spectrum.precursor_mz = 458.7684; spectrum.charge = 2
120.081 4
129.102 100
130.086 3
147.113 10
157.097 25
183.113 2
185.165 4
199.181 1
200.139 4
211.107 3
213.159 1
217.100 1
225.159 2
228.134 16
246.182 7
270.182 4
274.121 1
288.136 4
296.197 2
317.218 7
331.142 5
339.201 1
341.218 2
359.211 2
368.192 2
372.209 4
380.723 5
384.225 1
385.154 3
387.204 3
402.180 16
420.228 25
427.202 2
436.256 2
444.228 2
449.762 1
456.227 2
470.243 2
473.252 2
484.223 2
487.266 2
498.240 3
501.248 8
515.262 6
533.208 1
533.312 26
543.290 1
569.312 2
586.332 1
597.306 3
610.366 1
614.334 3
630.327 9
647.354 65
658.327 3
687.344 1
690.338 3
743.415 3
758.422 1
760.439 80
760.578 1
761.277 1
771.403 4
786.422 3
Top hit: GVLNICAVK - 99%
Chemical formula: C40H73N11O11S
Monoisotopic mass: 915.5212 Da
Precursor mass error: +1.2 ppm
Explained intensity: 84%
Cleavages seen: 7 of 8
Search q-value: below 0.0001
Protein match: Chaperonin GroEL (groEL, B2UKV8)
Protein positions: 268-276
Organism: Akkermansia muciniphila
Observed mass: 915.522 Da
Labelled peaks:
147.113 y(1)
246.182 y(2)
317.218 y(3)
420.228 y(4)
533.312 y(5)
647.354 y(6)
760.439 y(7)
380.723 y(7)++
157.097 b(2)
270.182 b(3)
384.225 b(4)
130.086 y(1)-NH3
630.327 y(6)-NH3
743.415 y(7)-NH3
372.209 y(7)-NH3++
129.102 a(2)
449.762 p-H2O++
185.165 int. VL-CO
200.139 int. LN-CO
213.159 int. VL
217.100 int. IC
228.134 int. LN
274.121 int. CAV
288.136 int. ICA
331.142 int. NIC
341.218 int. LNI
387.204 int. ICAV
402.180 int. NICA
444.228 int. LNIC

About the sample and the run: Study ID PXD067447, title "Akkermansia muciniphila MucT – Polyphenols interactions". The sample was sourced from Akkermansia muciniphila ATCC BAA-835. Sample details: strain: MucT (ATCC BAA-835); material: cells; medium: basal medium; treatment: vehicle control; time: 12 h. The digest was prepared with trypsin. The spectra come from Orbitrap Exploris 480, and fragmentation was by HCD.